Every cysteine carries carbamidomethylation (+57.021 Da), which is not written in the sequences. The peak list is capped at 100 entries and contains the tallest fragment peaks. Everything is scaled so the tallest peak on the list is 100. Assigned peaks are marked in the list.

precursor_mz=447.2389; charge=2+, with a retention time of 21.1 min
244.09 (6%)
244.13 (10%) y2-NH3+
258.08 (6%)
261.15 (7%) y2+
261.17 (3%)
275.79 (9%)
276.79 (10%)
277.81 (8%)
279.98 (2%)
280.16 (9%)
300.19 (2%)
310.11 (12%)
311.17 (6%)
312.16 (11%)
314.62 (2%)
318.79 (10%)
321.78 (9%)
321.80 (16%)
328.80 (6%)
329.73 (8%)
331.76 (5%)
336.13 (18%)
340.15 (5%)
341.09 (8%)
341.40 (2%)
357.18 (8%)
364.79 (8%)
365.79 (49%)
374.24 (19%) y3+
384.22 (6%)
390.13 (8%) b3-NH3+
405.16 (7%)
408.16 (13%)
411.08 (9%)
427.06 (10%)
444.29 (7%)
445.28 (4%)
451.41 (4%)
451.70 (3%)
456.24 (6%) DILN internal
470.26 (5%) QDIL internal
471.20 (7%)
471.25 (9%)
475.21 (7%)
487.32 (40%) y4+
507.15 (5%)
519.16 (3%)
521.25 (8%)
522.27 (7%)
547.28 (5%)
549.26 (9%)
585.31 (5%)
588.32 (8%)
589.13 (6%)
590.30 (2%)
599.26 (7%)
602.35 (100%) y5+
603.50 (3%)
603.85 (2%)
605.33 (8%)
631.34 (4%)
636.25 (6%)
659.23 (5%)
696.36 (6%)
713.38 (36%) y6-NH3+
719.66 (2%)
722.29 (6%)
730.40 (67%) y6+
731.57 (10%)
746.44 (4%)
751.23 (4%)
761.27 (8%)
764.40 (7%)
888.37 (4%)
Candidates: {"YQDILNK": 0.99}
Mods: none
Molecular formula: C40H64N10O13
Theoretical neutral mass: 892.4654 Da
Mass error: -2.4 ppm
Intensity explained: 39%
Bond coverage: 5 of 6
Protein match: IQ motif containing GTPase activating protein 2 (IQGAP2, A0AAA9TLU6)

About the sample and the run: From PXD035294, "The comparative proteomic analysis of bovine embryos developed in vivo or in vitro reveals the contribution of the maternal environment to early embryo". The specimen is from Bos taurus. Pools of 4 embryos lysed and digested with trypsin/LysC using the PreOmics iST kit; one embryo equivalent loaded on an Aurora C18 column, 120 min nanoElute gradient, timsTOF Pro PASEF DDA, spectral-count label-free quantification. Proteins were digested with trypsin. The spectra were recorded on timsTOF.